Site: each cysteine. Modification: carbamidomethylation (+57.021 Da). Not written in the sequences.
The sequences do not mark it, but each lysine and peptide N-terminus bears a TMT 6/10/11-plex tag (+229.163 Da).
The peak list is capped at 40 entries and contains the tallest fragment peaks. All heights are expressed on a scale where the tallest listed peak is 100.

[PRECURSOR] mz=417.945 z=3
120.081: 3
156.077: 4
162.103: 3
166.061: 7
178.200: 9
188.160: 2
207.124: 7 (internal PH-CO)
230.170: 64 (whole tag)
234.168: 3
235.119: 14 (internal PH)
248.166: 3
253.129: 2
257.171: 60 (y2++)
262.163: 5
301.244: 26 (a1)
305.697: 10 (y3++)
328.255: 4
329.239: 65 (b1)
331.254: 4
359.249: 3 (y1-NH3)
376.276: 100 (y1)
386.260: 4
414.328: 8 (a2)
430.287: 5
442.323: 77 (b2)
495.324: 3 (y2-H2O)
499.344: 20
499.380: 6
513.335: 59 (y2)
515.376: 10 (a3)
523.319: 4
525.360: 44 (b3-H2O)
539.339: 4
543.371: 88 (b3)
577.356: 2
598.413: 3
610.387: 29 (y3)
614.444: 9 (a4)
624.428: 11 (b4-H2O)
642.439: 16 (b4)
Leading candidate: VITVPHK
Probability: 0.99
Calculated mass: 1250.8116 Da | Bonds covered: 6 of 6 | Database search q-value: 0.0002 | Stretches of unproven order: none

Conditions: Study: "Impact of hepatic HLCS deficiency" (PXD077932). Organism of origin: Mus musculus. The sample: run type: fraction series; material: liver; genotype: Hlcs floxed; time: 24 h fasted; tmt mix: eGFP-injected control and iCre-injected Hlcs liver knockout; fraction: 12. Protein digestion was performed with trypsin. Spectra were acquired by HCD fragmentation; the instrument was Orbitrap Fusion Lumos.